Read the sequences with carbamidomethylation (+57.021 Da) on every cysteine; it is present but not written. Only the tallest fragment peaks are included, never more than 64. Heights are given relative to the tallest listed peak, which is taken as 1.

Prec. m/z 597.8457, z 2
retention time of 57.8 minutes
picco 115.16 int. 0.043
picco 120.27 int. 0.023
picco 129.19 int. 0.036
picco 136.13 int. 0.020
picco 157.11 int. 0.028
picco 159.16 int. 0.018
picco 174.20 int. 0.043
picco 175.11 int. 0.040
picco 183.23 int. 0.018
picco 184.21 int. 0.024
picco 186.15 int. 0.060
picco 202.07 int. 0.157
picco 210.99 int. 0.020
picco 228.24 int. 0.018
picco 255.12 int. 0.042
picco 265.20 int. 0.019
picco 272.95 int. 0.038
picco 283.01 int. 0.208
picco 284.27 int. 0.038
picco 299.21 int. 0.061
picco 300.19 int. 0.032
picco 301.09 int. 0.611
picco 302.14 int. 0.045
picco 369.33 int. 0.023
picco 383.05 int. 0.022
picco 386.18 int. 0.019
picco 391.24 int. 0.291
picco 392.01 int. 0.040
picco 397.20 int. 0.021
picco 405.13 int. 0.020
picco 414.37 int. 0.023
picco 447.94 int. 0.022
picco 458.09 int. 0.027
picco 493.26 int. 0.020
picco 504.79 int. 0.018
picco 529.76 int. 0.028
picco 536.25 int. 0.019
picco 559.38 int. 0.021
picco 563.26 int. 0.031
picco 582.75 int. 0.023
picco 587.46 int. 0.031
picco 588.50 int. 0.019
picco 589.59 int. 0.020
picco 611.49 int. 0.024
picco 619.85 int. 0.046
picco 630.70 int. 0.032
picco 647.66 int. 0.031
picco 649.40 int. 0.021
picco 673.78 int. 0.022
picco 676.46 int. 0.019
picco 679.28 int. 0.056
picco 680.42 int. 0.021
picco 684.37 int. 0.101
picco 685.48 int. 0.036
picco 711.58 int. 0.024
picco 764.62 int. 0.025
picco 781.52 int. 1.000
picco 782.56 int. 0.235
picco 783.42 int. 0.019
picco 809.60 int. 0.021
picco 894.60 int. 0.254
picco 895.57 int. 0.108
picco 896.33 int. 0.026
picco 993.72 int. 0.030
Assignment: NSVLPPEVLAR - 99%
Modifications: none
Theoretical neutral mass: 1193.6768 Da
Precursor error: +0.0 ppm
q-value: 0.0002
From protein: Transketolase (tkt, A0AAX3WE77)
Organism: Methylorubrum extorquens
Ion assignments:
157.11,y1-H2O+
174.20,a2+
175.11,y1+
184.21,b2-H2O+
202.07,b2+
283.01,b3-H2O+
301.09,b3+
391.24,y7++
397.20,b4-NH3+
414.37,b4+
493.26,b5-H2O+
587.46,y5+
684.37,y6+
685.48,y6+ M+1
781.52,y7+
782.56,y7+ M+1
894.60,y8+
895.57,y8+ M+1
993.72,y9+

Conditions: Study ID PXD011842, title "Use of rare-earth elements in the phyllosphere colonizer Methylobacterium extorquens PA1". In terms of species, the sample is from Methylorubrum extorquens PA1. Recorded for this sample: strain: PA1; material: bacterial cells. Proteins were subjected to digestion with trypsin. Fragmentation by HCD; spectra measured on Orbitrap Fusion. Expect fragment mass errors of up to 0.5 m/z.